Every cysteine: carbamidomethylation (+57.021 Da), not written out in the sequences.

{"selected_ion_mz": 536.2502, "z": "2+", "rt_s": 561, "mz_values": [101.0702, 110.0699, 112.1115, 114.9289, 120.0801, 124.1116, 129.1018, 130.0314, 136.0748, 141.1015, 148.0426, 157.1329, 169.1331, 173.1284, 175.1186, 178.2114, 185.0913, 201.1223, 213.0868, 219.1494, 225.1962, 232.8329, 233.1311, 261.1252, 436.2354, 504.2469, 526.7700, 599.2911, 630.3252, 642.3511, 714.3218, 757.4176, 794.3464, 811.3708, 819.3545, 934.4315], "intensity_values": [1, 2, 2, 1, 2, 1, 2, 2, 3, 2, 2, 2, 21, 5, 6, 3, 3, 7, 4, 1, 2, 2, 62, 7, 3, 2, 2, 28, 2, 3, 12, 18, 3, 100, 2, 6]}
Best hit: M(ox)LPDYFNR, probability 99%
Elemental formula: C48H70N12O14S
Monoisotopic mass: 1070.4855 Da
Error: +0.3 ppm
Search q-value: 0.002
Order not shown by the fragments: M1-L2, F6-N7
Annotated peaks:
- immonium F, 120.0801
- immonium Y, 136.0748
- y(1), 175.1186
- int(PD-CO), 185.0913
- int(PD), 213.0868
- a(2), 233.1311
- b(2), 261.1252
- y(3), 436.2354
- precursor-CH4SO²⁺, 504.2469
- y(4), 599.2911
- y(5), 714.3218
- y(6)-NH3, 794.3464
- y(6), 811.3708

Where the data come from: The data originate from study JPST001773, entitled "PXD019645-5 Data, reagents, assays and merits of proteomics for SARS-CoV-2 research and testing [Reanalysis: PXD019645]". The digesting enzyme was trypsin. Note that the instrument was Orbitrap Fusion Lumos.